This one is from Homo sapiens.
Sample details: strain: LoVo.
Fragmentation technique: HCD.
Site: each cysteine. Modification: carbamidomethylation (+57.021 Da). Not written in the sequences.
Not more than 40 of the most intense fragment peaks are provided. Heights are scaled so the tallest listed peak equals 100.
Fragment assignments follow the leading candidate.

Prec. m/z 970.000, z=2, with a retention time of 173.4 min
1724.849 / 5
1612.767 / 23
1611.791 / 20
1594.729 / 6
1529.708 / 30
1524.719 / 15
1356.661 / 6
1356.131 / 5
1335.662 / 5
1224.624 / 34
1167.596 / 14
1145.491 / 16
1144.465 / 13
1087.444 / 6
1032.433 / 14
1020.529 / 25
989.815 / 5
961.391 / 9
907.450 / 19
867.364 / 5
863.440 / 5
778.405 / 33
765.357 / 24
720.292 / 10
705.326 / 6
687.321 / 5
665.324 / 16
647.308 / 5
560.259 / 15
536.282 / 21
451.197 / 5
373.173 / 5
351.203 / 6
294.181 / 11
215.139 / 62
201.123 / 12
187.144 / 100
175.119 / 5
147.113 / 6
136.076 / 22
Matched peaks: 147.113 = y1, 294.181 = y2, 536.282 = y4, 665.324 = y5, 778.405 = y6, 907.450 = y7, 1020.529 = y8, 1167.596 = y9, 1224.624 = y10, 1524.719 = y13, 1724.849 = y15, 215.139 = b2, 647.308 = y5-18, 1335.662 = y11-17, 1594.729 = y14-17, 187.144 = a2, 201.123 = internal LS, 373.173 = internal LSGD
Proposed peptides:
1. TILSGDQGFLELENQFK | high
Modified residues: none; Explained intensity: 61%; Protein's organism: Homo sapiens